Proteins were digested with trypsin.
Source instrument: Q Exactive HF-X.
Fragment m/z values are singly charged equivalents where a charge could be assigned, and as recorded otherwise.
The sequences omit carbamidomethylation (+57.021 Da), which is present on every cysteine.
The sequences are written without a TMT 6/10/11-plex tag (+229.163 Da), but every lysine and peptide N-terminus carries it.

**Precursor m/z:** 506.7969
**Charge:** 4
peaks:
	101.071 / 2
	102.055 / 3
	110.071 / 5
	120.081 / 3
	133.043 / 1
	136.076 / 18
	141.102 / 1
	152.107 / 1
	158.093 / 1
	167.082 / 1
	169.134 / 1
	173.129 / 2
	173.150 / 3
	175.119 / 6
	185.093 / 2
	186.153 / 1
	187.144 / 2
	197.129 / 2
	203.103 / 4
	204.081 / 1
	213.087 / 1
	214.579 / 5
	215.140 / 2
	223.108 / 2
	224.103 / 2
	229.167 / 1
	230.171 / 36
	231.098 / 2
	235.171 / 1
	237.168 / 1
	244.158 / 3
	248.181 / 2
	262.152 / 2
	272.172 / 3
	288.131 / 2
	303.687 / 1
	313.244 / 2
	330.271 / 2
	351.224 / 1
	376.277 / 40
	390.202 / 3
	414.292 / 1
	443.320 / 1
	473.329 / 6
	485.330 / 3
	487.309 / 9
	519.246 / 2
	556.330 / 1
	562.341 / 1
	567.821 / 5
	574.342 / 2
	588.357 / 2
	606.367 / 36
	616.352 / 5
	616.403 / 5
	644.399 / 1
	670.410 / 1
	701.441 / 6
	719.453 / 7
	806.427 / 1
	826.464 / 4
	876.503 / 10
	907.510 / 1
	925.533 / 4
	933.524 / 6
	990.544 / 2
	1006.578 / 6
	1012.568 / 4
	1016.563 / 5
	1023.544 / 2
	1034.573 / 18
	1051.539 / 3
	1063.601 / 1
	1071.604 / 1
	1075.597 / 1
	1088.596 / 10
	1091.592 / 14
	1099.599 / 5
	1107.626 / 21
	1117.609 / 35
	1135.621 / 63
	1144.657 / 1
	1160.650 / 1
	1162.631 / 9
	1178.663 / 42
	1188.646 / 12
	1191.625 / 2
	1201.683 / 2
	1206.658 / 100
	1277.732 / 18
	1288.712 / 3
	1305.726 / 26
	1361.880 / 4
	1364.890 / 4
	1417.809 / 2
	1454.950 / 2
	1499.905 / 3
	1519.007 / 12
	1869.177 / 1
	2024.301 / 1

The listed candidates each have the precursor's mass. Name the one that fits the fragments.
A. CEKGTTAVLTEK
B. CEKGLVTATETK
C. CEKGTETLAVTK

(A)

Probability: 0.99
Fragment annotation: y1 = 376.277, y3 = 606.367, y3^2 = 303.687, y4 = 719.453, b1 = 390.202, b2 = 519.246, b3 = 876.503, b4 = 933.524, b5 = 1034.573, b6 = 1135.621, b7 = 1206.658, b8 = 1305.726, y2-H2O = 487.309, y2-H2O^2 = 244.158, y3-H2O = 588.357, y4-H2O = 701.441, y4-H2O^2 = 351.224, b5-H2O = 1016.563, b6-H2O = 1117.609, b7-H2O = 1188.646, a5 = 1006.578, a6 = 1107.626, a7 = 1178.663, a8 = 1277.732, internal-TT-H2O = 185.093, internal-LT-CO = 187.144, internal-LT-H2O = 197.129, internal-TT = 203.103, internal-TE-H2O = 213.087, internal-LT = 215.140, internal-TE = 231.098, Imm-E = 102.055, Imm-C(cam) = 133.043, whole tag = 230.171